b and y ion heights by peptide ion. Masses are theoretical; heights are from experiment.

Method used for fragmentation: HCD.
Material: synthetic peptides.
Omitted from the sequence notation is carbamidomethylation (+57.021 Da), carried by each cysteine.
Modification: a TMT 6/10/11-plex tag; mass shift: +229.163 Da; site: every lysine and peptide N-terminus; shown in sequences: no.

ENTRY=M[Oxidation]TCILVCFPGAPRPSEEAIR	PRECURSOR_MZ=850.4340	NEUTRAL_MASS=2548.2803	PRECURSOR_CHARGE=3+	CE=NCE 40
175.119(999) "y1"
801.410(629) "y7"
1036.524(490) "y18²⁺"
359.240(370) "y3"
488.283(250) "y4"
751.368(230) "b4"
1087.048(200) "y19²⁺"
640.341(190) "y12²⁺"
864.452(180) "b5"
899.967(180) "y16²⁺"
638.284(150) "b3"
843.425(140) "y15²⁺"
1123.551(140) "b7"
793.891(130) "y14²⁺"
956.509(120) "y17²⁺"
713.875(110) "y13²⁺"
527.786(100) "y9²⁺"
1279.675(100) "y12"
957.511(90) "y8"
963.521(90) "b6"
377.206(80) "b1"
288.203(60) "y2"
1054.564(60) "y9"
704.357(50) "y6"
563.304(40) "y10²⁺"
1182.623(40) "y11"
478.253(30) "b2"
923.472(30) "b14²⁺"
1586.774(30) "y14"
1685.843(30) "y15"

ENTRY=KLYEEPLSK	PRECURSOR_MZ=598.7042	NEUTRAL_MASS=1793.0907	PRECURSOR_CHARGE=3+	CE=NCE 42
673.445(999) "y4"
463.308(939) "y2"
496.813(699) "b4²⁺"
561.334(599) "b5²⁺"
376.276(430) "y1"
432.291(430) "b3²⁺"
350.760(420) "b2²⁺"
576.392(390) "y3"
609.860(390) "b6²⁺"
294.218(380) "b1²⁺"
587.428(270) "b1"
802.487(180) "y5"
992.618(150) "b4"
1121.661(140) "b5"
700.512(130) "b2"
863.576(110) "b3"
931.530(100) "y6"
666.402(80) "b7²⁺"
1207.677(60) "y8"
337.226(30) "y4²⁺"
1331.797(30) "b7"

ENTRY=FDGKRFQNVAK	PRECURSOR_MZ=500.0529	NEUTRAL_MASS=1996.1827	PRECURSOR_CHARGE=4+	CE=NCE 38
502.649(999) "y9³⁺"
447.313(969) "y2"
492.266(569) "b2"
376.276(549) "y1"
453.776(200) "b4²⁺"
546.381(180) "y3"
660.424(150) "y4"
541.312(110) "b10³⁺"
605.361(110) "b6²⁺"
354.887(100) "b5³⁺"
484.610(100) "b8³⁺"
377.239(80) "b1"
726.412(70) "b8²⁺"
811.464(60) "b10²⁺"
517.633(50) "b9³⁺"
531.827(40) "b5²⁺"
788.483(40) "y5"
403.910(30) "b6³⁺"
775.946(30) "b9²⁺"

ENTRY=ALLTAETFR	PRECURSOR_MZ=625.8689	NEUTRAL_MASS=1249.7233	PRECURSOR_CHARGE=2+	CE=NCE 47
301.207(999) "b1"
175.119(909) "y1"
414.291(909) "b2"
527.375(539) "b3"
628.423(440) "b4"
423.235(330) "y3"
699.460(230) "b5"
322.187(170) "y2"
828.503(130) "b6"
724.362(90) "y6"
623.315(80) "y5"
837.446(80) "y7"
950.531(50) "y8"
552.278(40) "y4"
929.551(20) "b7"

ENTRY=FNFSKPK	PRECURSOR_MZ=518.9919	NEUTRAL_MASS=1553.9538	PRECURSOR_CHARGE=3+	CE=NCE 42
473.328(999) "y2"
377.239(210) "b1"
491.282(200) "b2"
376.276(180) "y1"
589.869(160) "y6²⁺"
541.824(130) "b5²⁺"
459.313(100) "y4²⁺"
532.847(100) "y5²⁺"
638.350(100) "b3"
725.382(100) "b4"
415.797(60) "y3²⁺"
917.618(30) "y4"
830.586(20) "y3"
237.168(10) "y2²⁺"
1064.687(10) "y5"

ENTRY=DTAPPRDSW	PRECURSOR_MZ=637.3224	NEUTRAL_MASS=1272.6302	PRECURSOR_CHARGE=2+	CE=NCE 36
517.282(999) "b3"
929.448(789) "y8"
757.363(410) "y6"
345.197(360) "b1"
491.761(320) "b7²⁺"
446.245(300) "b2"
828.400(200) "y7"
434.248(150) "b6²⁺"
535.277(130) "b8²⁺"
614.335(130) "b4"
205.097(110) "y1"
292.129(90) "y2"
660.310(60) "y5"
563.257(20) "y4"
711.387(10) "b5"

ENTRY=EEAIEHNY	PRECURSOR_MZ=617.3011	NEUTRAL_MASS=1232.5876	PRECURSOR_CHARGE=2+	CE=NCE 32
801.419(999) "b5"
469.743(340) "b6²⁺"
672.377(330) "b4"
559.292(280) "b3"
526.764(210) "b7²⁺"
488.255(80) "b2"
433.183(70) "y3"
938.478(70) "b6"
296.124(40) "y2"
182.081(30) "y1"
359.213(30) "b1"
562.226(20) "y4"

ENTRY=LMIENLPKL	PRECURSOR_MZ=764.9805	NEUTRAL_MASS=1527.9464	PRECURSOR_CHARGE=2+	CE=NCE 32
586.413(999) "y3"
943.548(450) "b6"
343.254(440) "b1"
474.295(370) "b2"
830.464(350) "b5"
699.433(290) "b8²⁺"
716.421(230) "b4"
942.582(230) "y6"
1186.707(190) "y8"
813.540(180) "y5"
1055.666(160) "y7"
489.360(20) "y2"
593.857(20) "y8²⁺"
1040.601(10) "b7"

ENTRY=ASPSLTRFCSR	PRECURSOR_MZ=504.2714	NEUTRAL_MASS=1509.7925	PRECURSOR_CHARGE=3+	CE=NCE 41
388.239(999) "b2"
572.324(909) "b4"
175.119(699) "y1"
569.250(589) "y4"
301.207(330) "b1"
562.287(230) "y9²⁺"
605.803(230) "y10²⁺"
685.408(190) "b5"
422.182(160) "y3"
471.782(160) "b7²⁺"
262.151(100) "y2"
545.316(80) "b8²⁺"
470.245(60) "y7²⁺"
625.332(60) "b9²⁺"
413.703(40) "y6²⁺"
513.761(40) "y8²⁺"
786.456(40) "b6"
363.179(30) "y5²⁺"

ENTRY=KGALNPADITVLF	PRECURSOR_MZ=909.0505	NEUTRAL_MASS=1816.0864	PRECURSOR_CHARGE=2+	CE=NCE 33
613.369(999) "b8²⁺"
720.435(500) "b10²⁺"
669.911(360) "b9²⁺"
555.855(110) "b7²⁺"
769.969(90) "b11²⁺"
942.614(90) "b5"
279.170(40) "y2"
1225.730(40) "b8"
520.337(30) "b6²⁺"
826.511(30) "b12²⁺"
587.428(20) "b1"
828.571(20) "b4"
715.487(10) "b3"
1110.703(10) "b7"
1338.815(10) "b9"

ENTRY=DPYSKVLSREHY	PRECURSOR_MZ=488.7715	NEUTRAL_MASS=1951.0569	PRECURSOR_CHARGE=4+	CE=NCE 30
591.002(999) "b11³⁺"
525.305(819) "b5²⁺"
345.197(430) "b1"
574.839(360) "b6²⁺"
182.081(350) "y1"
545.315(340) "b10³⁺"
442.250(320) "b2"
691.316(310) "y5"
536.630(260) "y11³⁺"
674.383(260) "y9²⁺"
804.400(250) "y6"
674.897(210) "b8²⁺"
605.313(100) "b3"
630.867(100) "y8²⁺"
502.301(90) "b9³⁺"
402.704(70) "y6²⁺"
631.381(70) "b7²⁺"
903.468(70) "y7"
319.140(50) "y2"
452.238(50) "y7²⁺"
755.914(50) "y10²⁺"
449.924(30) "y9³⁺"

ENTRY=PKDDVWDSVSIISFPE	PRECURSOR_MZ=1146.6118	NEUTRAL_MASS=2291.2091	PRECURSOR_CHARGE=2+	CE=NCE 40
245.113(999) "y2"
701.374(950) "b8²⁺"
794.425(382) "b10²⁺"
914.535(296) "b4"
750.909(222) "b9²⁺"
799.508(173) "b3"
1013.603(111) "b5"
1314.709(86) "b7"
392.182(74) "y3"
684.481(62) "b2"
1401.741(37) "b8"
1587.842(37) "b10"
148.060(25) "y1"